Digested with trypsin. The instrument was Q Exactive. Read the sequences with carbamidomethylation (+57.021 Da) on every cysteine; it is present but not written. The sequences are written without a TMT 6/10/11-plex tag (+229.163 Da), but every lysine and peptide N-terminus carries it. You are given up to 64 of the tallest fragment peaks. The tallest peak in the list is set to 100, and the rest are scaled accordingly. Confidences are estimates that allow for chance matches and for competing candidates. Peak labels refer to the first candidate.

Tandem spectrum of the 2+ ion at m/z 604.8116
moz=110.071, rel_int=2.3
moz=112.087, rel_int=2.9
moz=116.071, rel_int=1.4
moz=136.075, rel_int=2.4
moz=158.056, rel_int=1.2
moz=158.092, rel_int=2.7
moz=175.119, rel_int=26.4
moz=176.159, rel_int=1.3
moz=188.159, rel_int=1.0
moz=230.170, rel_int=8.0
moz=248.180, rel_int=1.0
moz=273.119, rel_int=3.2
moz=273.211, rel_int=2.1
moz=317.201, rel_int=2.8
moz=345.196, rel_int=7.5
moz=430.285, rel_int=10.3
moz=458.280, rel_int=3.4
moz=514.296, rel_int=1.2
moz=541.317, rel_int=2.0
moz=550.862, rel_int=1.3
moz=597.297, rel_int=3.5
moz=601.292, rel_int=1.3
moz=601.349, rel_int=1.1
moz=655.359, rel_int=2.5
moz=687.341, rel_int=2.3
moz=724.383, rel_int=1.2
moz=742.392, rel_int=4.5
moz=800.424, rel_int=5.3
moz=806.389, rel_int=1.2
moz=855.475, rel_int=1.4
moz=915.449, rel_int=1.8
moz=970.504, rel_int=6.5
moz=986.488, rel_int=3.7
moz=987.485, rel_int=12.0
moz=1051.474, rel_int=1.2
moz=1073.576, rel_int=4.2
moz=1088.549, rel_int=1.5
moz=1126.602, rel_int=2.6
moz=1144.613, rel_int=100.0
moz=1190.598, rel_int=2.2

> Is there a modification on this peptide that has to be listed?
Yes; oxidation on M3.

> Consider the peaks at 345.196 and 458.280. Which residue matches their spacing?
Observed difference: 113.084. Matching residue: leucine or isoleucine (L/I). Residue mass: 113.084.

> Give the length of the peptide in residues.
A total of 8 residues.

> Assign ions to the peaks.
112.087 (immonium R-17), 158.092 (y1-17), 175.119 (y1), 230.170 (tag ion), 273.119 (y2-17), 317.201 (a1), 345.196 (b1), 430.285 (a2), 458.280 (b2), 541.317 (b3-64), 655.359 (b4-64), 687.341 (y6-64), 742.392 (b5-64), 800.424 (y7-64), 806.389 (b5), 855.475 (b6-64), 970.504 (b7-64)

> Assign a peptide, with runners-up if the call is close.
DIM(+15.99)NSIDR [near certain]

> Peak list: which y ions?
y1.

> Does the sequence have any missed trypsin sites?
Count: 0.

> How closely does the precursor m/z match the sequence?
Calculation gives m/z 604.8108, hence an error of +1.4 ppm.

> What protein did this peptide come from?
Annexin (NEMVEDRAFT_v1g195888, A7T6G0), residues 193 to 200.